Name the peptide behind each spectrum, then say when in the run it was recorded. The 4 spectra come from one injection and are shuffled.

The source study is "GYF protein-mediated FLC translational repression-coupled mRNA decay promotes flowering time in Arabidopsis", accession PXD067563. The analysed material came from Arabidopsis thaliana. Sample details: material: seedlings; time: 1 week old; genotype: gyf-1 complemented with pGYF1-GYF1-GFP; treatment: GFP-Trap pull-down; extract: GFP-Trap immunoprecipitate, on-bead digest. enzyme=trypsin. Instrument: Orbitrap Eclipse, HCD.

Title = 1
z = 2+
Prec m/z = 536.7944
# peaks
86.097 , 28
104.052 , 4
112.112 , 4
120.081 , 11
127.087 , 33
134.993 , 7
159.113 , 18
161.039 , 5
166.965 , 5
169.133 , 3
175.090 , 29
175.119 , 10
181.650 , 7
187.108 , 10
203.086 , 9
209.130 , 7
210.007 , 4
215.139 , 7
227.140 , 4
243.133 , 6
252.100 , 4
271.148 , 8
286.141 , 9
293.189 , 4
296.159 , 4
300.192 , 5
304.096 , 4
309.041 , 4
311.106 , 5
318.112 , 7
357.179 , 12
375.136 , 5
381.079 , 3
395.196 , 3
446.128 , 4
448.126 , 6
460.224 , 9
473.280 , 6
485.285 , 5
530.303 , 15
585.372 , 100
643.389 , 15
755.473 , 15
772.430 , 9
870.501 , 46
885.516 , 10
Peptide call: AMDGLPVTIR [firm, 99%]
Peak labels: L/I immonium 86.097 | M immonium 104.052 | a2 175.090 | y1 175.119 | b2 203.086 | internal-TI 215.139 | internal-DGL 286.141 | y5 2+ 293.189 | internal-MDG 304.096 | b3 318.112 | b4 375.136 | y5 585.372 | y7 755.473 | y8 870.501
Probable co-eluting peptide: SVLELGAGIGR, 2+, precursor 536.31. Ions: b2 187.108 | b3 300.192 | y5 473.280 | y6 530.303 | y7 643.389 | y8 772.430 | y9 885.516
Elution time: 48.6 minutes

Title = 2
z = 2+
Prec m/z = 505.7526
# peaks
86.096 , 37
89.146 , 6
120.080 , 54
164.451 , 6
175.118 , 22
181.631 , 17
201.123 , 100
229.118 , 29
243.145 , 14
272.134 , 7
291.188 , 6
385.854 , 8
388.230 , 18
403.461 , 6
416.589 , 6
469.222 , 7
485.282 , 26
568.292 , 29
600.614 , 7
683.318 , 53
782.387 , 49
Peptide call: DLVDVMYR [firm, 99%]
Peak labels: L/I immonium 86.096 | y1 175.118 | a2 201.123 | b2 229.118 | y3 469.222 | y4 568.292 | y5 683.318 | y6 782.387
Elution time: 50.4 minutes

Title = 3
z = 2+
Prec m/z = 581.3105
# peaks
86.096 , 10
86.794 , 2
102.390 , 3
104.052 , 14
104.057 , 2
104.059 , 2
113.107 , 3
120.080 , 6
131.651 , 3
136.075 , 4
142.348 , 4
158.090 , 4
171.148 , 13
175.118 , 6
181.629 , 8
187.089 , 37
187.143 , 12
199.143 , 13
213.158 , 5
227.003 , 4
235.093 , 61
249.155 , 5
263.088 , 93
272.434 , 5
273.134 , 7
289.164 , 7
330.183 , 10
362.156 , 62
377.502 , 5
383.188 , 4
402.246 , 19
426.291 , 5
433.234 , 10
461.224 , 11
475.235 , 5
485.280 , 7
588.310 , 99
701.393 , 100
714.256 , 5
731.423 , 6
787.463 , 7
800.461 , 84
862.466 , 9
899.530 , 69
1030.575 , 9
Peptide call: MMVVLGELGGR [firm, 99%]
Peak labels: L/I immonium 86.096 | M immonium 104.052 | y1-NH3 158.090 | internal-VV-CO 171.148 | y1 175.118 | internal-VV 199.143 | internal-VL 213.158 | a2 235.093 | b2 263.088 | y3 289.164 | internal-MVV 330.183 | b3 362.156 | y4 402.246 | b4 461.224 | y6 588.310 | y7 701.393 | y8 800.461 | y9 899.530 | y10 1030.575
Elution time: 57.5 minutes

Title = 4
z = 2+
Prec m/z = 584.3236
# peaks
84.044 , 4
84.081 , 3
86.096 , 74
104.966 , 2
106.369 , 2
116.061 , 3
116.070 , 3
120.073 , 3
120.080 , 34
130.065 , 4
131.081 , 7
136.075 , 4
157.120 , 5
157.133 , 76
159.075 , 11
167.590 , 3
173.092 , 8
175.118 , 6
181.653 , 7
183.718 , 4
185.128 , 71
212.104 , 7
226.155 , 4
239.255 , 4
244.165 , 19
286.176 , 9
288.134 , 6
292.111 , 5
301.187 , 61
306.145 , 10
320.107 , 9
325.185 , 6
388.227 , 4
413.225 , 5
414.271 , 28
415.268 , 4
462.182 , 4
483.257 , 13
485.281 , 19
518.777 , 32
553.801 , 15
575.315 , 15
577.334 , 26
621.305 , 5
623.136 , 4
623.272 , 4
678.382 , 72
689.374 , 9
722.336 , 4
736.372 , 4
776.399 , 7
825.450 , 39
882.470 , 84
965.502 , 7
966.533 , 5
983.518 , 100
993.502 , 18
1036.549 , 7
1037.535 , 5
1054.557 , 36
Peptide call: LATGFTYLGPK [firm, 99%]
Peak labels: K-NH3 immonium 84.081 | L/I immonium 86.096 | F immonium 120.080 | internal-TG-CO 131.081 | Y immonium 136.075 | a2 157.133 | internal-TG 159.075 | internal-AT 173.092 | b2 185.128 | y2-H2O 226.155 | y2 244.165 | b3 286.176 | internal-TGF-H2O 288.134 | y3 301.187 | internal-TGF 306.145 | b4-H2O 325.185 | y7 2+ 413.225 | y4 414.271 | y9-H2O 2+ 483.257 | y10-H2O 2+ 518.777 | prec-H2O 2+ 575.315 | y5 577.334 | y6 678.382 | b7-H2O 736.372 | y7 825.450 | y8 882.470 | y9-H2O 965.502 | y9 983.518 | y10-H2O 1036.549 | y10-NH3 1037.535 | y10 1054.557
Elution time: 48.7 minutes